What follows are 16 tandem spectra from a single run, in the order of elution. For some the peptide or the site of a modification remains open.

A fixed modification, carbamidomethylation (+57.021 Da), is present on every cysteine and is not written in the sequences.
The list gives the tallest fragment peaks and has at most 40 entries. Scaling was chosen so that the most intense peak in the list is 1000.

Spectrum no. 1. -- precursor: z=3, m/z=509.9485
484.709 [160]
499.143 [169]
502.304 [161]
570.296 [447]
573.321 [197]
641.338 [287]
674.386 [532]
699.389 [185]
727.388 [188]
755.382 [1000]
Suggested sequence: RINGEANVTAVNAAK
Match probability: 90%
Alternative assignments: none in contention
Modifications: none
Molecular formula: C63H110N22O22
Calculated mass: 1526.8165 Da
Measured neutral mass: 1526.824 Da
Residues whose order the peaks leave open: R1-E5, T9-A10, V11-K15
Fragment matches:
- b7, 755.382
- y7, 674.386
- b5, 570.296
- b6, 641.338
- a7, 727.388
- y5, 502.304

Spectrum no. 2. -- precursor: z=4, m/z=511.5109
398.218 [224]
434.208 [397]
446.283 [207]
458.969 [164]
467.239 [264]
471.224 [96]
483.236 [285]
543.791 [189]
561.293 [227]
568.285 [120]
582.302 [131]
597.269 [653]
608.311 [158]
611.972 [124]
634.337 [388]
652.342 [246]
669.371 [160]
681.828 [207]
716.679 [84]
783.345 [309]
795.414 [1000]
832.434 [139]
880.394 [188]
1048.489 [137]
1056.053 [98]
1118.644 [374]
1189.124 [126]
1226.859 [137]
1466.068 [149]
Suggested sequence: LPHAYVM[Oxidation]EYKPHDASLR
Match probability: 90%
Alternative assignments: none in contention
Modifications: oxidation on M7
Molecular formula: C92H139N25O26S
Calculated mass: 2042.0044 Da
Measured neutral mass: 2042.014 Da
Residues whose order the peaks leave open: P2-Y5, Y9-K10, P11-H12, D13-R17
Fragment matches:
- y7, 795.414
- y16⁴⁺, 483.236
- y5, 561.293
- y11²⁺, 681.828
- y9²⁺, 543.791
- y10²⁺, 608.311
- b5, 582.302
- int. PHAYV, 568.285

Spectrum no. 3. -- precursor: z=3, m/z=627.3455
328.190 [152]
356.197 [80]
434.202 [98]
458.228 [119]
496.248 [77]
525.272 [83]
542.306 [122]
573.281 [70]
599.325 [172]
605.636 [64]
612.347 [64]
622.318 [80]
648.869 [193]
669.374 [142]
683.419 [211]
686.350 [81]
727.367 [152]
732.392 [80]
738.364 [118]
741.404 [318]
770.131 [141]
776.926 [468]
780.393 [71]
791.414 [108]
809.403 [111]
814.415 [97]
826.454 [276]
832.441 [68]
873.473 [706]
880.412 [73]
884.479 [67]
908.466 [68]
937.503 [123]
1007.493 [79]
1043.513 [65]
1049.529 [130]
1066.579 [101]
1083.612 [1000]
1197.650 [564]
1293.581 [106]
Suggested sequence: LDVANAVNPLPKEEDKK
Match probability: 90%
Alternative assignments: none in contention
Modifications: none
Molecular formula: C82H138N22O28
Calculated mass: 1879.0051 Da
Measured neutral mass: 1879.015 Da
Residues whose order the peaks leave open: L1-D2, N5-A6, P9-L10, P11-K17
Fragment matches:
- y9, 1083.612
- y7, 873.473
- y10, 1197.650
- y14²⁺, 776.926
- y13²⁺, 741.404
- y15²⁺, 826.454
- y11²⁺, 648.869
- y10²⁺, 599.325
- b3, 328.190
- int. PKEEDK, 727.367
- y9²⁺, 542.306
- y9-NH3, 1066.579
- y13-H2O²⁺, 732.392
- int. VANA, 356.197
- b5-NH3, 496.248
- b8-NH3, 780.393

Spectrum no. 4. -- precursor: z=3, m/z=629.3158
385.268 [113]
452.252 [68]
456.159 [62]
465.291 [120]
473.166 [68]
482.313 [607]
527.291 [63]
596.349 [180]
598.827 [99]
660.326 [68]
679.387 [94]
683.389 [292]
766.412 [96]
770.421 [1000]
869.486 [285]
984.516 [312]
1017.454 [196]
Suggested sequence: VSTGSIDNQDVSSNPPLR
Match probability: 90%
Alternative assignments: none in contention
Modifications: none
Molecular formula: C77H128N24O31
Calculated mass: 1884.9177 Da
Measured neutral mass: 1884.926 Da
Residues whose order the peaks leave open: V1-D7, N8-Q9, P15-R18
Fragment matches:
- y7, 770.421
- y4, 482.313
- y9, 984.516
- y6, 683.389
- y8, 869.486
- b10, 1017.454
- y5, 596.349
- y4-NH3, 465.291
- int. DNQD, 473.166
- b7, 660.326
- b6-H2O, 527.291

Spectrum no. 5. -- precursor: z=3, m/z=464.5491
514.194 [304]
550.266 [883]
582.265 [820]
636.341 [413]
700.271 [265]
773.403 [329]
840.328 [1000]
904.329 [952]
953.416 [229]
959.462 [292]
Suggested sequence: DLGM[Oxidation]ADHGGFDLK
Match probability: 90%
Alternative assignments: none in contention
Modifications: oxidation on M4
Molecular formula: C59H90N16O21S
Calculated mass: 1390.6187 Da
Measured neutral mass: 1390.625 Da
Residues whose order the peaks leave open: D1-L2, G3-M4, A5-D6, G8-K13
Fragment matches:
- y11-CH4SO²⁺, 550.266
- y11²⁺, 582.265
- y6, 636.341
- y7, 773.403
- y9, 959.462
- b10-CH4SO, 953.416

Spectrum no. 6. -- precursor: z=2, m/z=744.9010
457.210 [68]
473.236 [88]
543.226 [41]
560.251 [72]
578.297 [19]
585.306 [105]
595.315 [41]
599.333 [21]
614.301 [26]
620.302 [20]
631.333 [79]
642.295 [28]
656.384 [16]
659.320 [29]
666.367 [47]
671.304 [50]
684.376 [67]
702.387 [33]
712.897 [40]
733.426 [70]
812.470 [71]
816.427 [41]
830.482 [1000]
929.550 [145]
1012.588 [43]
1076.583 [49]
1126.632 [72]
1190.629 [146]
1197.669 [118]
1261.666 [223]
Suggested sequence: NIANM[Oxidation]VPPFDKVK
Match probability: 99%
Alternative assignments: none in contention
Modifications: oxidation on M5
Molecular formula: C67H109N17O19S
Calculated mass: 1487.7806 Da
Measured neutral mass: 1487.787 Da
Residues whose order the peaks leave open: N1-I2, P8-K13
Fragment matches:
- y7, 830.482
- y11, 1261.666
- y10, 1190.629
- y8, 929.550
- y11-CH4SO, 1197.669
- int. PPFDK, 585.306
- y11²⁺, 631.333
- y10-CH4SO, 1126.632
- b5, 560.251
- y7-H2O, 812.470
- y6, 733.426
- int. PPFD, 457.210
- int. PPFDKV, 684.376
- y9, 1076.583
- y9-CH4SO, 1012.588
- b5-NH3, 543.226
- precursor-CH4SO²⁺, 712.897
- b6, 659.320
- b6-NH3, 642.295
- y11-CH4SO²⁺, 599.333

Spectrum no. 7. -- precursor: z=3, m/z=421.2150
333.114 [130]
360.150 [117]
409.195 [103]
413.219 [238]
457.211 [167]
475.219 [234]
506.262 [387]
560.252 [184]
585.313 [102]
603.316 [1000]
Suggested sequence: NIANM[Oxidation]VPPFDK
Match probability: 90%
Alternative assignments: none in contention
Modifications: oxidation on M5
Molecular formula: C56H88N14O17S
Calculated mass: 1260.6173 Da
Measured neutral mass: 1260.623 Da
Residues whose order the peaks leave open: N1-N4, P8-K11
Fragment matches:
- y5, 603.316
- y4, 506.262
- b4, 413.219
- b5, 560.252
- int. PPFD, 457.211
- y5-H2O, 585.313

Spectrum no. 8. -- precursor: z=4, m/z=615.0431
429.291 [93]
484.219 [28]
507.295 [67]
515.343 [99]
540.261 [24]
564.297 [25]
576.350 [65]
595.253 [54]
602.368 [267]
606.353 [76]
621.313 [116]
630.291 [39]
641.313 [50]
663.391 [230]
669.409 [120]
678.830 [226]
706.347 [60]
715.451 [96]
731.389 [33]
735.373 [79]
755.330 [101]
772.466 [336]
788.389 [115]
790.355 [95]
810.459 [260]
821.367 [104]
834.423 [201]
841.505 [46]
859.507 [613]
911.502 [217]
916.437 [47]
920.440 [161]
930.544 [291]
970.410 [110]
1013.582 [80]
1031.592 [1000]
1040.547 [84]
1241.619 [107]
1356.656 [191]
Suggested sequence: GTGTANQCPTIDGGSETFSFKPGK
Match probability: 90%
Alternative assignments: none in contention
Modifications: only the fixed ones
Molecular formula: C104H161N29O38S
Calculated mass: 2456.1278 Da
Protein: Oxygen-evolving enhancer protein 1-1, chloroplastic (PSBO1, P23321)
Protein positions: 107-130
Measured neutral mass: 2456.143 Da
Residues whose order the peaks leave open: G1-Q7, P9-T10, K21-K24
Fragment matches:
- y7, 810.459
- y6, 663.391
- y13²⁺, 678.830
- y8, 911.502
- y16²⁺, 834.423
- y13, 1356.656
- y12²⁺, 621.313
- b10-H2O, 970.410
- y12, 1241.619
- y4, 429.291
- y9, 1040.547
- y14²⁺, 735.373
- y5, 576.350
- b7, 630.291
- b6-H2O, 484.219
- y10²⁺, 564.297

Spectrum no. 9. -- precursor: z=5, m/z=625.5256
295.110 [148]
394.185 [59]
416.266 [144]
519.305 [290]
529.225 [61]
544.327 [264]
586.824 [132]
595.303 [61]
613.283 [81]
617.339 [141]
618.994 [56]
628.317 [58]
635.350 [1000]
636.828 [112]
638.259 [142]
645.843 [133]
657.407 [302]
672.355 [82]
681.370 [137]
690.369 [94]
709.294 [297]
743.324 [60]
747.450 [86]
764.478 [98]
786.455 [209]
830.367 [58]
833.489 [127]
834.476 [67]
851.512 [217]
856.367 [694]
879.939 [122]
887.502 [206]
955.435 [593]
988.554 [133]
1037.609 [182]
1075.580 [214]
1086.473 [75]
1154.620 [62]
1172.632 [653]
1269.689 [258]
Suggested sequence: QLKPTPVSPDGSTAVDSSSPPSTTELQIQR
Match probability: 90%
Alternative assignments: none in contention
Modifications: none
Molecular formula: C132H219N37O50
Calculated mass: 3122.5732 Da
Measured neutral mass: 3122.592 Da
Residues whose order the peaks leave open: Q1-V7, P9-A14, V15-S19, I28-R30
Fragment matches:
- y11²⁺, 635.350
- y10, 1172.632
- y5, 657.407
- y4, 544.327
- y11, 1269.689
- b8, 851.512
- y9, 1075.580
- y6, 786.455
- y7, 887.502
- y3, 416.266
- b14-H2O²⁺, 681.370
- b13-H2O²⁺, 645.843
- y8, 988.554
- y10²⁺, 586.824
- b8-H2O, 833.489
- b7, 764.478
- b14²⁺, 690.369
- b7-NH3, 747.450
- b8-NH3, 834.476
- y10-H2O, 1154.620

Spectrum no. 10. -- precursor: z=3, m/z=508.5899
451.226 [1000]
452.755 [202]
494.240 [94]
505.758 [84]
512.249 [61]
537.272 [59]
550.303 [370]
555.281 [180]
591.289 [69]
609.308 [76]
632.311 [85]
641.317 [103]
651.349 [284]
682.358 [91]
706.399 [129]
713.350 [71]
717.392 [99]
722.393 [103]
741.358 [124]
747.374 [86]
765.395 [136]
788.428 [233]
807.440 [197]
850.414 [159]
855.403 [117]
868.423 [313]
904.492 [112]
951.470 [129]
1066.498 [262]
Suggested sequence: EISKDWNTVFER
Match probability: 99%
Alternative assignments: none in contention
Modifications: none
Molecular formula: C68H102N18O22
Calculated mass: 1522.7416 Da
Measured neutral mass: 1522.748 Da
Residues whose order the peaks leave open: E1-I2, S3-K4, F10-R12
Fragment matches:
- y3, 451.226
- y4, 550.303
- y5, 651.349
- y8, 1066.498
- b5-H2O, 555.281
- y6, 765.395
- y7, 951.470
- b6-H2O, 741.358
- b7-H2O, 855.403
- y10²⁺, 641.317
- y6-H2O, 747.374
- y10-H2O²⁺, 632.311
- b9²⁺, 537.272

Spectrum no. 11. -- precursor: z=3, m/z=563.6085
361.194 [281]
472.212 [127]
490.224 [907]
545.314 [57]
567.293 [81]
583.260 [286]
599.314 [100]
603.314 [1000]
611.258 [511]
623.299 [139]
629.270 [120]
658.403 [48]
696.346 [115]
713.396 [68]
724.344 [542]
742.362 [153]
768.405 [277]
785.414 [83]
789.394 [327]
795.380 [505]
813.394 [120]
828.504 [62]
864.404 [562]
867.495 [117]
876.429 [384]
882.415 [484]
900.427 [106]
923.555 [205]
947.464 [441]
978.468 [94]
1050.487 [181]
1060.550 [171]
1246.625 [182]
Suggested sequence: ETFNHLASWLEDAR
Match probability: 99%
Alternative assignments: none in contention
Modifications: none
Molecular formula: C75H109N21O24
Calculated mass: 1687.7954 Da
Measured neutral mass: 1687.804 Da
Residues whose order the peaks leave open: E1-N4, E11-R14
Fragment matches:
- y5, 603.314
- y4, 490.224
- b6-H2O, 724.344
- b5-H2O, 611.258
- b7-H2O, 795.380
- b8-H2O, 882.415
- y8, 947.464
- y7, 876.429
- y6, 789.394
- y9, 1060.550
- b6, 742.362
- b7, 813.394
- b5, 629.270
- b8, 900.427
- y10²⁺, 599.314

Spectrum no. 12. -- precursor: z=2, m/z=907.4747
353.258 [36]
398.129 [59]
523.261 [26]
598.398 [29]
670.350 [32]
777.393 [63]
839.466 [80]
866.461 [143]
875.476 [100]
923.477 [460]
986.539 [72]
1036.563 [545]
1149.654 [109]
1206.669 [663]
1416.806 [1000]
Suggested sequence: YSM[Oxidation]PIGILGPVFYNAR
Match probability: 90%
Alternative assignments: none in contention
Modifications: oxidation on M3
Molecular formula: C85H128N20O22S
Calculated mass: 1812.9233 Da
Measured neutral mass: 1812.935 Da
Residues whose order the peaks leave open: Y1-M3, P4-I5, P10-F12, Y13-R16
Fragment matches:
- y13, 1416.806
- y11, 1206.669
- y9, 1036.563
- y8, 923.477
- y7, 866.461
- y10, 1149.654
- precursor-CH4SO²⁺, 875.476
- y4, 523.261

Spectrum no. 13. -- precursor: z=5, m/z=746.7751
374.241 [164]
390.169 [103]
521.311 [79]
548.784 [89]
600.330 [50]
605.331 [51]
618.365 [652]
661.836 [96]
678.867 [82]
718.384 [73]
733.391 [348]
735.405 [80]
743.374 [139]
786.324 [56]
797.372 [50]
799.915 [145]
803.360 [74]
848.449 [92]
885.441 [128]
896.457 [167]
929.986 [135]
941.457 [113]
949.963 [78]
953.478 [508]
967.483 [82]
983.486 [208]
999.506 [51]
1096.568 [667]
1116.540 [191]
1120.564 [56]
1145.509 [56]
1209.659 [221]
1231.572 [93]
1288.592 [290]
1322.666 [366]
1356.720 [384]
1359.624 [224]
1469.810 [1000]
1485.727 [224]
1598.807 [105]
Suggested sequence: IFLPDGLLDRSEIPEYLNGEVAGDYGYDPFGLGK
Match probability: 90%
Alternative assignments: none in contention
Modifications: none
Molecular formula: C172H253N39O54
Calculated mass: 3728.8250 Da
Measured neutral mass: 3728.839 Da
Residues whose order the peaks leave open: I1-L3, P4-E12, P14-E15, L17-V21, F30-K34
Fragment matches:
- b13, 1469.810
- y6, 618.365
- y9, 953.478
- b12, 1356.720
- y7, 733.391
- y12, 1288.592
- y13, 1359.624
- b11-H2O, 1209.659
- y10, 1116.540
- y8, 896.457
- b3, 374.241
- precursor-NH3⁵⁺, 743.374
- b16²⁺, 929.986
- int. PEY, 390.169
- y11, 1231.572
- b15²⁺, 848.449
- b12²⁺, 678.867
- b13²⁺, 735.405
- y5, 521.311
- b11-H2O²⁺, 605.331

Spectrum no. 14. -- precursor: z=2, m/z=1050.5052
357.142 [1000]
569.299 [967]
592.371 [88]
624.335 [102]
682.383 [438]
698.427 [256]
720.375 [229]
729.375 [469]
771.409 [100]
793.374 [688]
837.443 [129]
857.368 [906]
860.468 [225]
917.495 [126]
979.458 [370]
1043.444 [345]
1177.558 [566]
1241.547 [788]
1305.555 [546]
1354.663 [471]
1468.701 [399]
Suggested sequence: [Acetyl]-ANEVILLDFWPSM[Oxidation]FGM[Oxidation]R
Match probability: 90%
Alternative assignments: none in contention
Modifications: acetylation on the N-terminus, oxidation on M13 and oxidation on M16
Molecular formula: C96H142N22O27S2
Calculated mass: 2098.9856 Da
Protein: Glutathione S-transferase U19 (GSTU19, Q9ZRW8)
Protein positions: 2-18
Measured neutral mass: 2098.996 Da
Residues whose order the peaks leave open: A1-E3, V4-I5, D8-F9, P11-R17
Fragment matches:
- b3, 357.142
- b5, 569.299
- y7, 857.368
- y10-CH4SO, 1241.547
- y7-CH4SO, 793.374
- y10, 1305.555
- b6, 682.383
- y8-CH4SO, 979.458
- y8, 1043.444

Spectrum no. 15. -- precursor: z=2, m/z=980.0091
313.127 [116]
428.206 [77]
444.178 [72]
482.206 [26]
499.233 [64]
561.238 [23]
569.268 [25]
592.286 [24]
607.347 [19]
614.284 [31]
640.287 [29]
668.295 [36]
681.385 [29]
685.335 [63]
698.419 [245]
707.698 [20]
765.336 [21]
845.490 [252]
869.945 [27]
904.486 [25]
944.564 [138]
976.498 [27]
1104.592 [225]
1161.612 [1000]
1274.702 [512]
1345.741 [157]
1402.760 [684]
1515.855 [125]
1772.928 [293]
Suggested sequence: VSPGSEGLLFHPYLTGER
Match probability: 60%
Alternative assignments: none in contention
Measured neutral mass: 1958.004 Da
Fragment matches:
- y12, 1402.760
- y16, 1772.928
- y11, 1345.741
- b7, 614.284

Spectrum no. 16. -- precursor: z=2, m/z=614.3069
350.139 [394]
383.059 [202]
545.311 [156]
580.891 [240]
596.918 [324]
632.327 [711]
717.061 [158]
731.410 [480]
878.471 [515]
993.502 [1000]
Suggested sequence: AYDFVSQEIR
Match probability: 99%
Alternative assignments: none in contention
Modifications: none
Molecular formula: C55H82N14O18
Calculated mass: 1226.5932 Da
Protein: Photosystem II D2 protein (psbD, P56761)
Protein positions: 296-305
Measured neutral mass: 1226.599 Da
Residues whose order the peaks leave open: A1-Y2, Q7-R10
Fragment matches:
- y8, 993.502
- y5, 632.327
- y7, 878.471
- y6, 731.410
- b3, 350.139
- y4, 545.311

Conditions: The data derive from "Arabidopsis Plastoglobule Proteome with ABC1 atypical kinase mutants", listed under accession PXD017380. The biological material was derived from Arabidopsis thaliana. Conditions of this sample: strain: Col-0; time: 2.5 weeks growth; medium: soil, 16 hour photoperiod. Cleavage enzyme: trypsin. Measurements were performed with Q Exactive as the instrument.